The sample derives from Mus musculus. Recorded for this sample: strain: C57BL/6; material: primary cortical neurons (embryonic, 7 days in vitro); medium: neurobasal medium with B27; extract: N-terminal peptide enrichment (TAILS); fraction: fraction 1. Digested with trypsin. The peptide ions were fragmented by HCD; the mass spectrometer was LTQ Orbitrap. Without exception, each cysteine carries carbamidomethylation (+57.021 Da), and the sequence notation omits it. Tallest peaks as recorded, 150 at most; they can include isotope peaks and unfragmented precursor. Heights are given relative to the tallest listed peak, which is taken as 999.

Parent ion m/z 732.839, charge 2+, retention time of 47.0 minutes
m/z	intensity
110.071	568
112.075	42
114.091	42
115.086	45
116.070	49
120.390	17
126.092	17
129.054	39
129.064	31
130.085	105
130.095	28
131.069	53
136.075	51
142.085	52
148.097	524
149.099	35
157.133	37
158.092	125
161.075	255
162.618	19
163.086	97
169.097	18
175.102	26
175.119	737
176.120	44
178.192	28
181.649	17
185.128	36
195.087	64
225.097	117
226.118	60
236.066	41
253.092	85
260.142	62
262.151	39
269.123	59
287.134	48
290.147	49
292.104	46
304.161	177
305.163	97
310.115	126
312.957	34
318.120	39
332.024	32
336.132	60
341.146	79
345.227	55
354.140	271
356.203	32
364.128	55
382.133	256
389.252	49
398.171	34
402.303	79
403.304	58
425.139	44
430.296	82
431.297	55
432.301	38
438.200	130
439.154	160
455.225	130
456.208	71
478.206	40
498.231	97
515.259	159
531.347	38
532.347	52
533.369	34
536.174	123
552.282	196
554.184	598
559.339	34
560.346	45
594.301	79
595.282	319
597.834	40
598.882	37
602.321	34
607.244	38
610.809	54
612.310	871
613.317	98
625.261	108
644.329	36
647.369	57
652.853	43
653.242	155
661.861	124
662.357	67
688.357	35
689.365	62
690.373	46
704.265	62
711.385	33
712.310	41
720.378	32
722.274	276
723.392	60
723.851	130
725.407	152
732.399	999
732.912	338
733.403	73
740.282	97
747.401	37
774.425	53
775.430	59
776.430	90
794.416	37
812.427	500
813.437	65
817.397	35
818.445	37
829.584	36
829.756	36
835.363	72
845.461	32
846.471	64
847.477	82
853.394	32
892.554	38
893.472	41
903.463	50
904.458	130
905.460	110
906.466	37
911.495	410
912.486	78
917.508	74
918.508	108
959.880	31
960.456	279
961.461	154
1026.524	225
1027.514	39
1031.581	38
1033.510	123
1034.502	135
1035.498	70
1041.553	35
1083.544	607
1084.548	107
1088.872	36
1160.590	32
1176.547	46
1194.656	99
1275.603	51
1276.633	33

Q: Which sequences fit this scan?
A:
1. (+42.01)-SDHGDVSLPPQDR (very high, 99%)

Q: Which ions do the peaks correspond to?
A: [(110.071, "H immonium"), (158.092, "y1-17"), (175.119, "y1"), (195.087, "HG internal"), (225.097, "DH-28 internal"), (226.118, "PQ internal"), (253.092, "DH internal"), (290.147, "y2"), (310.115, "DHG internal"), (318.120, "b6-18^2+"), (341.146, "PQD internal"), (354.140, "a3"), (364.128, "b3-18"), (382.133, "b3"), (425.139, "DHGD internal"), (438.200, "PPQD internal"), (439.154, "b4"), (498.231, "y4-17"), (515.259, "y4"), (536.174, "b5-18"), (554.184, "b5"), (594.301, "y5-18"), (595.282, "y5-17"), (610.809, "y11^2+"), (612.310, "y5"), (613.317, "y5 13C"), (625.261, "a6"), (653.242, "b6"), (722.274, "b7-18"), (725.407, "y6"), (740.282, "b7"), (794.416, "y7-18"), (812.427, "y7"), (813.437, "y7 13C"), (835.363, "b8-18"), (893.472, "y8-18"), (911.495, "y8"), (1026.524, "y9"), (1083.544, "y10"), (1084.548, "y10 13C")]

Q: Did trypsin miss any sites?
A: Count: 0.

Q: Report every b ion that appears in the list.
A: b3, b4, b5, b6 and b7.